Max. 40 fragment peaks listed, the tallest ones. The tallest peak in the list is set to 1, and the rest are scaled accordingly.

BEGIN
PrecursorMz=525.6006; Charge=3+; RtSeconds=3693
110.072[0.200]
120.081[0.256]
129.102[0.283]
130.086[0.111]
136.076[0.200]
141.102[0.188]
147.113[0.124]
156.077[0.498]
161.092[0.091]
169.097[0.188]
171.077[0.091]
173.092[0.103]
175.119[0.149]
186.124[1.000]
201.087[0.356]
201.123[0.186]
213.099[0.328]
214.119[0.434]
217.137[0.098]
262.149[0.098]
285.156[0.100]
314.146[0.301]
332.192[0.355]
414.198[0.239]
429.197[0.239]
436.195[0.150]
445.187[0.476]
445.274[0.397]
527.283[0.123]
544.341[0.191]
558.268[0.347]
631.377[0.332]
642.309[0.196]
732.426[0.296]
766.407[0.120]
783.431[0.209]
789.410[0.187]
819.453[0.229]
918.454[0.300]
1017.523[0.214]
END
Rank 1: KFLLDGDEVIMTGH [very strong]
Molecular formula: C70H111N17O22S
Share of listed intensity explained: 41%
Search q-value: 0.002
Protein: Fumarylacetoacetase (FAH, A5PKH3)
Species: Bos taurus
Measured neutral mass: 1573.780 Da
Residues the ladder does not order: K1-D7
Annotated peaks:
imm H 110.072
imm F 120.081
y1 156.077
b3-H2O++ 186.124
y2 213.099
y3 314.146
y4 445.187
y5 558.268
b7 789.410
b8 918.454
b9 1017.523

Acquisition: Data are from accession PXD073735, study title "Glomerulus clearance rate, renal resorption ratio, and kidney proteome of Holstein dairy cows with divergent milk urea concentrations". Taxonomy: Bos taurus. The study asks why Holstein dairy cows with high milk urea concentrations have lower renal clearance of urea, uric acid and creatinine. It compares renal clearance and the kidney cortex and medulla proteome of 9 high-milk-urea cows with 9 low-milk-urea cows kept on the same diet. The sample: strain: German Holstein; material: kidney cortex and medulla; medium: total mixed ration, 15% crude protein. Enzymatic digestion was performed using trypsin. Instrument of acquisition: Q Exactive HF.